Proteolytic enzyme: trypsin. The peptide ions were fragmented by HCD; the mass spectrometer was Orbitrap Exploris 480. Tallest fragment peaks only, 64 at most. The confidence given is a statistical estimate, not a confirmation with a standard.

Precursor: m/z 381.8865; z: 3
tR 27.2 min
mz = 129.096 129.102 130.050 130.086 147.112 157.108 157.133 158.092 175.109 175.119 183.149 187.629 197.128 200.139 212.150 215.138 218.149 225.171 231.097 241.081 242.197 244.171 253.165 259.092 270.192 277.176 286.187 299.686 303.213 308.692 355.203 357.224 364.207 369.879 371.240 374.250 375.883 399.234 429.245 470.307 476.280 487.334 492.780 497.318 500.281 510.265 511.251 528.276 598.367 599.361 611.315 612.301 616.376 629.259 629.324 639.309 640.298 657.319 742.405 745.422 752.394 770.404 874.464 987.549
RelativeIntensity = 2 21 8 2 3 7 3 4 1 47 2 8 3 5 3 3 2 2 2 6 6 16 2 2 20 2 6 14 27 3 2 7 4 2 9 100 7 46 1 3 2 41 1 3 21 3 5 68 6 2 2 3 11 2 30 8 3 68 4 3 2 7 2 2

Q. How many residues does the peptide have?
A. A total of 9 residues.

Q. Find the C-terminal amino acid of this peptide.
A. R = arginine.

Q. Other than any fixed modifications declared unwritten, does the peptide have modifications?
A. No.

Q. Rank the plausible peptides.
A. {"RLEEELAKR": "confident, 99%"}

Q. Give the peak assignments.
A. y1-H2O at 157.108 | y1-NH3 at 158.092 | y1 at 175.119 | y3²⁺ at 187.629 | int. AK at 200.139 | int. EE-CO at 231.097 | int. EE-H2O at 241.081 | a2 at 242.197 | y4²⁺ at 244.171 | b2-NH3 at 253.165 | int. EE at 259.092 | b2 at 270.192 | y2-NH3 at 286.187 | y5-H2O²⁺ at 299.686 | y2 at 303.213 | y5²⁺ at 308.692 | y3-NH3 at 357.224 | y6-H2O²⁺ at 364.207 | a3 at 371.240 | y3 at 374.250 | precursor-H2O³⁺ at 375.883 | b3 at 399.234 | y4-NH3 at 470.307 | y4 at 487.334 | a4 at 500.281 | b4-H2O at 510.265 | b4-NH3 at 511.251 | b4 at 528.276 | y5-H2O at 598.367 | y5 at 616.376 | a5 at 629.324 | b5-H2O at 639.309 | b5-NH3 at 640.298 | b5 at 657.319 | a6 at 742.405 | y6 at 745.422 | b6-H2O at 752.394 | b6 at 770.404 | y7 at 874.464 | y8 at 987.549

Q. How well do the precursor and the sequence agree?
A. -2.7 ppm, based on a calculated m/z of 381.8875.